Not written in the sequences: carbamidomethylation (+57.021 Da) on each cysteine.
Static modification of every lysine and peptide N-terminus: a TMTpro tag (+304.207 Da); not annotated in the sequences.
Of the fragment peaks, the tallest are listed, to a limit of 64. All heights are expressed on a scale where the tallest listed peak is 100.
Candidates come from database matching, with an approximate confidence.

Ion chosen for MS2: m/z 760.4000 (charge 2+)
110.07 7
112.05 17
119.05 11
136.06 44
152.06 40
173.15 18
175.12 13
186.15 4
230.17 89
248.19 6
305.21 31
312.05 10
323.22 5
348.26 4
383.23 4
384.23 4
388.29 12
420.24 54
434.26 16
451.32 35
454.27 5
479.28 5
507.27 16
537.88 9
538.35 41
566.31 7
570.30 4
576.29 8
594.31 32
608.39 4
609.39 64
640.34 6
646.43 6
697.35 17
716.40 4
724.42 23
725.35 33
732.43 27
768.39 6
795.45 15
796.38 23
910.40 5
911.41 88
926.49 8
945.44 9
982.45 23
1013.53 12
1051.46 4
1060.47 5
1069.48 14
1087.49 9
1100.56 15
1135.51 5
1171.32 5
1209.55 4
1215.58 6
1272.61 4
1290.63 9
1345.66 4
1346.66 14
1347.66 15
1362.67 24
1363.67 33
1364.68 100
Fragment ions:
451.32	y1
538.35	y2
609.39	y3
724.42	y4
795.45	y5
926.49	y6
1013.53	y7
1100.56	y8
420.24	b1
507.27	b2
594.31	b3
725.35	b4
796.38	b5
911.41	b6
982.45	b7
1069.48	b8
576.29	b3-H2O
1051.46	b8-H2O
479.28	a2
566.31	a3
697.35	a4
768.39	a5
305.21	intact tag
Assignment: DSSMADASK
Confidence: confident
PTMs: only the fixed ones
Chemical formula: C50[13C]14H108N12[15N]4O23S
Share of listed intensity explained: 48%
Bond coverage: 8 of 8
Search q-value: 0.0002
Protein's organism: Homo sapiens
Neutral mass: 1518.785 Da
Stretches of unproven order: none

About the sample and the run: The sample material stems from Homo sapiens. Digestion was done with trypsin. Fragmentation by HCD; spectra measured on Orbitrap Exploris 480.